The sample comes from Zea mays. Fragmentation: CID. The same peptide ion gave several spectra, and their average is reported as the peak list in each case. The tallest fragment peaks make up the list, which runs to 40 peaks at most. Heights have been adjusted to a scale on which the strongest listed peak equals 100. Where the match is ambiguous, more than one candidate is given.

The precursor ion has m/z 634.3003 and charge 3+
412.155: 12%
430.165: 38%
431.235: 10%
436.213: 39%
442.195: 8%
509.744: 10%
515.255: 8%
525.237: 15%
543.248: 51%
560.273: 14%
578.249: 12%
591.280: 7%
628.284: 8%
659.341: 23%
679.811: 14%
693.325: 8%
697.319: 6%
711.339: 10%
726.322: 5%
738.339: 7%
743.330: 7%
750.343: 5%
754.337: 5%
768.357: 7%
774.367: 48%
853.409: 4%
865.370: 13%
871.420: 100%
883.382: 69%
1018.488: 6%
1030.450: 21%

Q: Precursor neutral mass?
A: It comes to 1899.879 Da, via (m/z − 1.00728) × 3.

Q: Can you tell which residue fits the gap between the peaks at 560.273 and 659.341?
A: That is a gap of 99.068, so it matches valine (V) (residue mass 99.068).

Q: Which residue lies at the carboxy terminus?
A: K (lysine).

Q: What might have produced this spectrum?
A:
  EYHLPAGDFPDVEHFK 99%

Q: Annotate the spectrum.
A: 871.42 is y7; 883.38 is b8; 543.25 is b4; 774.37 is y6; 436.21 is y7++; 430.17 is b3; 659.34 is y5; 1030.45 is b9; 525.24 is b4-H2O; 679.81 is y12++; 560.27 is y4; 865.37 is b8-H2O; 412.16 is b3-H2O; 578.25 is int. PDVEH; 509.74 is y8++; 431.24 is y3; 711.34 is b6; 515.26 is a4; 693.33 is b6-H2O; 442.20 is b8++; 628.28 is prec-H2O+++; 768.36 is b7; 591.28 is y15+++; 1018.49 is y8; 750.34 is b7-H2O; 853.41 is y7-H2O